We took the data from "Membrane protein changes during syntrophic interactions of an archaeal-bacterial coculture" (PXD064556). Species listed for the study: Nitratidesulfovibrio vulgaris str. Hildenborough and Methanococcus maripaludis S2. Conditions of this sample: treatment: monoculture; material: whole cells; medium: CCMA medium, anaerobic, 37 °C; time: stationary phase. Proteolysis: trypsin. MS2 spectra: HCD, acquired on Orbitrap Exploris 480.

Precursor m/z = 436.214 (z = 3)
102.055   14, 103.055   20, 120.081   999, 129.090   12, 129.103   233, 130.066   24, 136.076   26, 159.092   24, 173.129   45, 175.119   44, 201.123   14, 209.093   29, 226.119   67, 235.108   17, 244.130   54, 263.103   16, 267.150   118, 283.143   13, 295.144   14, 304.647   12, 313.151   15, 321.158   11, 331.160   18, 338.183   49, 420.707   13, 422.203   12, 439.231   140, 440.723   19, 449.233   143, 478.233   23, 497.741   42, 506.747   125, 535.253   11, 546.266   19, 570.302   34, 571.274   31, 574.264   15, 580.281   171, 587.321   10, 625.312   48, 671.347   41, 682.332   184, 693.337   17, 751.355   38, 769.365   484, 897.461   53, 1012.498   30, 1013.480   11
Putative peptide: FFDKSGWTYR
Conf.: high
Share of listed intensity explained: 76%; Backbone bonds with an ion: 9 of 9; Source protein: Type-2 serine--tRNA ligase (serS, O30520); Residues: 335-344
Annotation: F immonium = 120.081, y6 = 769.365, y9^2 = 580.281, y7^2 = 449.233, y3 = 439.231, y8^2 = 506.747, a2 = 267.150, DK internal = 244.130, y7 = 897.461, y2 = 338.183, y4 = 625.312, y1 = 175.119, y8-H2O^2 = 497.741, y6-H2O = 751.355, y9-H2O^2 = 571.274, Y immonium = 136.076, W immonium = 159.092, FDKS internal = 478.233, y7-NH3^2 = 440.723, DKS internal = 331.160, FD-CO internal = 235.108, FD internal = 263.103, b5^2 = 313.151, b2 = 295.144, y4-NH3^2 = 304.647, y3-NH3 = 422.203, y2-NH3 = 321.158